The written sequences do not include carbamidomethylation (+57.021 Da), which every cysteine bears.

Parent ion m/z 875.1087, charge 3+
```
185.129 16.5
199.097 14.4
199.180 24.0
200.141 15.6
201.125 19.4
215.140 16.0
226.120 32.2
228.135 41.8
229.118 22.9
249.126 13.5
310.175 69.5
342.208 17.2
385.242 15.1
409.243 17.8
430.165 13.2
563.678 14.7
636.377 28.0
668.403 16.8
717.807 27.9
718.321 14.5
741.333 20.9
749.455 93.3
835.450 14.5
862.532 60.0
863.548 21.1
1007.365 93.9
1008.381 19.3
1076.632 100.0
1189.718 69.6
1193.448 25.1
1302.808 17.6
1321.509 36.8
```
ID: TEGTCQNTDWQILDVILNIVYK (0.90)
PTMs: only the fixed ones
Molecular formula: C116H183N29O38S
Intensity explained: 70%
Bond coverage: 10 of 21
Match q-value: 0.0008
Source protein: Alpha-2-macroglobulin-like protein 1 isoform X1 (a2m2b, A0A8N7T6S1)
Location: 1359-1380
Protein's organism: Danio rerio
Measured neutral mass: 2622.304 Da
Order not fixed by the main ion series: T1-D9, D14-V15, N18-I19, Y21-K22
Peaks accounted for: 200.141 internal-LN-CO, 201.125 internal-LD-CO, 228.135 internal-LN, 229.118 internal-LD, 310.175 y2, 409.243 y3, 636.377 y5, 749.455 y6, 862.532 y7, 1007.365 b9, 1076.632 y9, 1189.718 y10, 1193.448 b10, 1302.808 y11, 1321.509 b11

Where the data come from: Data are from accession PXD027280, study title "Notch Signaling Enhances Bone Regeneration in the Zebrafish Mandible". The sample comes from Danio rerio. Experimental condition: material: regenerating mandible tissue. The digestion used trypsin. Instrument | Q Exactive HF. Fragments with a clear isotope pattern were recalculated as singly charged ions.